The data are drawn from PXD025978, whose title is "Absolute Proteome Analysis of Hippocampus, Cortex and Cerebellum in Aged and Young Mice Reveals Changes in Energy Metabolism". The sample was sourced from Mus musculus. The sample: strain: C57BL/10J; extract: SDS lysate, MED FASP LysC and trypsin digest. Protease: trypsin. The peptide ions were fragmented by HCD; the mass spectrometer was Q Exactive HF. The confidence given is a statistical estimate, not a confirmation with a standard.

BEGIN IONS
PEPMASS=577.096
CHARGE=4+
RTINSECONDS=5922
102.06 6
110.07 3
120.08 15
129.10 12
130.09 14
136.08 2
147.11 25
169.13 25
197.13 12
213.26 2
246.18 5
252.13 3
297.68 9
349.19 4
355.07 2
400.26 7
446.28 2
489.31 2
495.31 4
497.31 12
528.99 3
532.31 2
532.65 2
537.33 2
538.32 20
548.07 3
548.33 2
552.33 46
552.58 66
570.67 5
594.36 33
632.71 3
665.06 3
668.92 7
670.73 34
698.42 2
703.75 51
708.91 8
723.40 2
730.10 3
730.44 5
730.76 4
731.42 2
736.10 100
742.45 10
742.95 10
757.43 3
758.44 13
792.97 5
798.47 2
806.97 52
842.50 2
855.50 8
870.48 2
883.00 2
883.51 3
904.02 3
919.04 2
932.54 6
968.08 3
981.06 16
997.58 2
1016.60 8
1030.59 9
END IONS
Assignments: 102.06 is immonium E | 120.08 is immonium F | 129.10 is y1-H2O | 130.09 is y1-NH3 | 147.11 is y1 | 169.13 is a2 | 197.13 is b2 | 246.18 is y2 | 252.13 is internal PPG | 297.68 is y6^2+ | 349.19 is internal PPPG | 400.26 is y4 | 446.28 is b12^3+ | 497.31 is y5 | 552.33 is y20^4+ | 552.58 is y20^4+ M+1 | 594.36 is y6 | 632.71 is y17^3+ | 668.92 is b12^2+ | 670.73 is y18^3+ | 703.75 is y19^3+ | 723.40 is y7 | 736.10 is y20^3+ | 757.43 is y14^2+ | 870.48 is y8 | 883.51 is y16-NH3^2+ | 1030.59 is b19^2+
Candidates:
- VPVNLLRAGRIFVFEPPPGVK | very high
Calculated monoisotopic mass: 2304.3470 Da
Bonds covered: 13 of 20
Protein's organism: Mus musculus
Order not fixed by the main ion series: L5-R7, A8-F12, P18-G19